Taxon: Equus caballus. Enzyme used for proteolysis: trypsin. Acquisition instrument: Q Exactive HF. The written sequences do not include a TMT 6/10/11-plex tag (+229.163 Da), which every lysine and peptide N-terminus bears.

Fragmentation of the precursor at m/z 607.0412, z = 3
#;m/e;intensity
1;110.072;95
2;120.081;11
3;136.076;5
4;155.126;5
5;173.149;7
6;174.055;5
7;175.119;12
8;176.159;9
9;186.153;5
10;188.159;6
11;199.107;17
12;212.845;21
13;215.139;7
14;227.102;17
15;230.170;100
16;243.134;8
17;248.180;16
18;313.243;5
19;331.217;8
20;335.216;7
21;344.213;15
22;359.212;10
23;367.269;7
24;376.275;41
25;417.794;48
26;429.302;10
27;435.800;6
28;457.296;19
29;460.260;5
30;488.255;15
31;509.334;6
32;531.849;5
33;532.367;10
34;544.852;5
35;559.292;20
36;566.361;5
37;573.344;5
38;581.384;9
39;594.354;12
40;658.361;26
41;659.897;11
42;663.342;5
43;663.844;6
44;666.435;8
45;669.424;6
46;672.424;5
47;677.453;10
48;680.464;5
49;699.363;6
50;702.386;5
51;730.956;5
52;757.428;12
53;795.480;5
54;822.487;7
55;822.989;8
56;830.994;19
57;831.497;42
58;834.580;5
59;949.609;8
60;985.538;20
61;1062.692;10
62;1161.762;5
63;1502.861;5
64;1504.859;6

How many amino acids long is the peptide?
10 amino acid residues.

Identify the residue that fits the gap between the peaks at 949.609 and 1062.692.
Gap 113.083: leucine or isoleucine (L/I), residue mass 113.084.

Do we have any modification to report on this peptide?
The answer is no.

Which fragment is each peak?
{"230.170": "intact tag", "331.217": "a1", "359.212": "b1", "367.269": "y2++", "376.275": "y1", "417.794": "y3++", "460.260": "a2", "488.255": "b2", "531.849": "y5++", "559.292": "b3", "581.384": "y6++", "658.361": "b4", "666.435": "y8++", "730.956": "y9++", "757.428": "b5", "834.580": "y3", "949.609": "y4", "985.538": "b7", "1062.692": "y5", "1161.762": "y6"}

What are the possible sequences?
EEAVVLDTKK (prob. 99%)

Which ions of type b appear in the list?
b1, b2, b3, b4, b5 and b7.

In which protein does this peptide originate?
Protein unc-45 homolog B (UNC45B, F7AY21), residues 264 to 273.

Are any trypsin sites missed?
Cleavage did not occur after K9; the total is 1.